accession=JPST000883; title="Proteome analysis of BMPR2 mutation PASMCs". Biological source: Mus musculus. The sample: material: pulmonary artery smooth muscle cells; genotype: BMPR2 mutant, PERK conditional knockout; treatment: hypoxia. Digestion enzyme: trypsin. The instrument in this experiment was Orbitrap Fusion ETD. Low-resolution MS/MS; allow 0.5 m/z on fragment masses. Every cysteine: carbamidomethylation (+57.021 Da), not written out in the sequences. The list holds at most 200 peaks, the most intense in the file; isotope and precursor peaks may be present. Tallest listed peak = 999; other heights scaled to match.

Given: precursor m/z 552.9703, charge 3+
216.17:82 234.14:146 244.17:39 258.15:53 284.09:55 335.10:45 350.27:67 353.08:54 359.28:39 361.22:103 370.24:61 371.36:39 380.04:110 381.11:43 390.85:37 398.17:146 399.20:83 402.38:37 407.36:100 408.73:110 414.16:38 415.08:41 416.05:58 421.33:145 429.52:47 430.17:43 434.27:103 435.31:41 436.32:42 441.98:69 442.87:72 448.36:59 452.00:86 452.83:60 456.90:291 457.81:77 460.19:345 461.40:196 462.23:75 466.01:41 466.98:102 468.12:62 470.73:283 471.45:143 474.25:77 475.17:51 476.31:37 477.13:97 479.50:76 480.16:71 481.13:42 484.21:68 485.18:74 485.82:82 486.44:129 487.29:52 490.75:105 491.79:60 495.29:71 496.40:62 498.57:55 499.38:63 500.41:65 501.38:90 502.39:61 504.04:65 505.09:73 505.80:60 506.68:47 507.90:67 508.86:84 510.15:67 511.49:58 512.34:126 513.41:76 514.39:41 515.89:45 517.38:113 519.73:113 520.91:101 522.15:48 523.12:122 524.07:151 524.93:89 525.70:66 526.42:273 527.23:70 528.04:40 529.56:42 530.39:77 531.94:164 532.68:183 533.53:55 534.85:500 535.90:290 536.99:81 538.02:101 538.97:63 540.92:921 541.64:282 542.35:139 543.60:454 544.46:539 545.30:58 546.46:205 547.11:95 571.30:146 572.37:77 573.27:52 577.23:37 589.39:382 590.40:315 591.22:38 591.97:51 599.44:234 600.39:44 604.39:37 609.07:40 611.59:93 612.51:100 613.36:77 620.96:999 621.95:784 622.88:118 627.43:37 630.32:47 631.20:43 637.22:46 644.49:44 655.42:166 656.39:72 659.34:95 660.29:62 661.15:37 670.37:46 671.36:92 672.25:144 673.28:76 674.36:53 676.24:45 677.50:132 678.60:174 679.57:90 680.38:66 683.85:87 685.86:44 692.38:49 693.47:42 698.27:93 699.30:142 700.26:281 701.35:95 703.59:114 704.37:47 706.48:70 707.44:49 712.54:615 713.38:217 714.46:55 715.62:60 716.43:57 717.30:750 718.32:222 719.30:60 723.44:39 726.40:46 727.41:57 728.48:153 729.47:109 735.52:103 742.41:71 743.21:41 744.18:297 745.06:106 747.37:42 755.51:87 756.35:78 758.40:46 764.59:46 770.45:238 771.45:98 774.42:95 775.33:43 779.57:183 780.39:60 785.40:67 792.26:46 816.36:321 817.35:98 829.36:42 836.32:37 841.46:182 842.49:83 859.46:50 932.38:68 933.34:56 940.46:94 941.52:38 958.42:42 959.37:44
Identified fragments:
234.14 y2 +SK
460.19 y4 +PE
589.39 y5 +E
717.30 y6 +Q
816.36 y7 +V
408.73 y7²⁺
744.18 y12²⁺
779.57 y13²⁺ +A
542.35 b5
655.42 b6 +I
841.46 b7 +W
421.33 b7²⁺
940.46 b8 +V
470.73 b8²⁺
534.85 b9²⁺ +Q
599.44 b10²⁺ +E
712.54 b12²⁺ +PE
547.11 precursor-H2O³⁺
656.39 b6+i
718.32 y6+i
817.35 y7+i
842.49 b7+i
941.52 b8+i
Proposed sequence: VAKKDIWVQEPESK 99%
Chemical formula: C75H121N19O23
Precursor mass error: +0.5 ppm
Share of listed intensity explained: 24%
Taxon: Mus musculus
Measured neutral mass: 1655.889 Da
Residues the ladder does not order: K3-D5, P11-E12, S13-K14